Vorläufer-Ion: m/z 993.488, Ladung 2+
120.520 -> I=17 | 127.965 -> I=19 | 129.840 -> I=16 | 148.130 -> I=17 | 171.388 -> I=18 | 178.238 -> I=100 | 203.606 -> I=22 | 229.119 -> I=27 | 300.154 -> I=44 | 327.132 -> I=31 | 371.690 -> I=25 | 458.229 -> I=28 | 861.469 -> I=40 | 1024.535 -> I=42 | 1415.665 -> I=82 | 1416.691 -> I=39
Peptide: IDASAIEDFYGLTSDIQK
How sure: good, 90%
Alternative assignments: -
Elemental formula: C88H136N20O32
Monoisotopic mass: 1984.9630 Da
Explained intensity: 46%
Cleavages seen: 6 of 17
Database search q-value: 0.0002
Source protein: ubiquitinyl hydrolase 1 (LOC118263434, A0A9R0EFV8)
Protein positions: 347-364
Organism: Spodoptera frugiperda
Neutral mass: 1984.961 Da
Stretches of unproven order: I1-D2, S4-A5, E7-F9, G11-K18
Identified fragments: b2 at 229.119; b3 at 300.154; b5 at 458.229; y8 at 861.469; y9 at 1024.535; y12 at 1415.665

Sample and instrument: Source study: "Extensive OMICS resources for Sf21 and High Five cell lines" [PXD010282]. Organisms in this study: Spodoptera frugiperda and Trichoplusia ni. Recorded for this sample: strain: High Five; material: cells; extract: tryptic peptides, high pH reversed-phase prefractionated; method: MaxQuant Andromeda peak list, HCD FTMS. For digestion, trypsin was used. Fragment m/z values are singly charged equivalents where a charge could be assigned, and as recorded otherwise.